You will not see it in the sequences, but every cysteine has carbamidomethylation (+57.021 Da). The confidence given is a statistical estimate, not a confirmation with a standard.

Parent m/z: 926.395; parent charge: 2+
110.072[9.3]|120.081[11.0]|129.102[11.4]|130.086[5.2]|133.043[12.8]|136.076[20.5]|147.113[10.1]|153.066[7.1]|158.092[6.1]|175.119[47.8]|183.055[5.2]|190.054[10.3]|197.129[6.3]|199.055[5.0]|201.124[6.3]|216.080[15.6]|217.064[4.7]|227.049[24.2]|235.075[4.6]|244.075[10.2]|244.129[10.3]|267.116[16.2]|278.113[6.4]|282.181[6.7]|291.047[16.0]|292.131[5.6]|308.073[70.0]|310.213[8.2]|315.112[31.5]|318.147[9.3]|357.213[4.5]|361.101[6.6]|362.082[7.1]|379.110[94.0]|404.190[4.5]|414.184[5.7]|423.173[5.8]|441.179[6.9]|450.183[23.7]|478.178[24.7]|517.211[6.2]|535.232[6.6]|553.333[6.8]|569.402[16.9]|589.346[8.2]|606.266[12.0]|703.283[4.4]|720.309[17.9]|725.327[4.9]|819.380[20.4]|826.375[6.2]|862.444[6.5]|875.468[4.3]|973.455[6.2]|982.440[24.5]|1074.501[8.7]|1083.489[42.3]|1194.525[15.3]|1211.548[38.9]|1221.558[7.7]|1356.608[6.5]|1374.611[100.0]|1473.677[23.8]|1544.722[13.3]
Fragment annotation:
133.04,a1
136.08,immonium Y
158.09,y1-NH3
175.12,y1
244.08,b2-CH4SO
292.13,int. YQ
308.07,b2
315.11,b3-CH4SO
318.15,int. M[Oxidation]AV
361.10,b3-H2O
379.11,b3
404.19,y3
414.18,b4-CH4SO
450.18,a4
478.18,b4
535.23,y4
606.27,y5
703.28,y6-NH3
720.31,y6
819.38,y7
982.44,y8
1083.49,y9
1194.53,y10-NH3
1211.55,y10
1356.61,y11-H2O
1374.61,y11
1473.68,y12
1544.72,y13
Candidate: CM[Oxidation]AVYQTYVNAMNDR (confident)
Formula: C76H118N22O26S3
Calculated mass: 1850.7750 Da
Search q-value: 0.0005
Neutral mass: 1850.775 Da

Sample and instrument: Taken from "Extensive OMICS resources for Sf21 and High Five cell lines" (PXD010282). Species in the dataset: Spodoptera frugiperda and Trichoplusia ni. Sample conditions: strain: Sf21; material: cells; extract: tryptic peptides, high pH reversed-phase prefractionated; method: MaxQuant Andromeda peak list, HCD FTMS. Protease: trypsin. Fragment peaks have been charge-reduced to 1+ wherever their charge could be determined.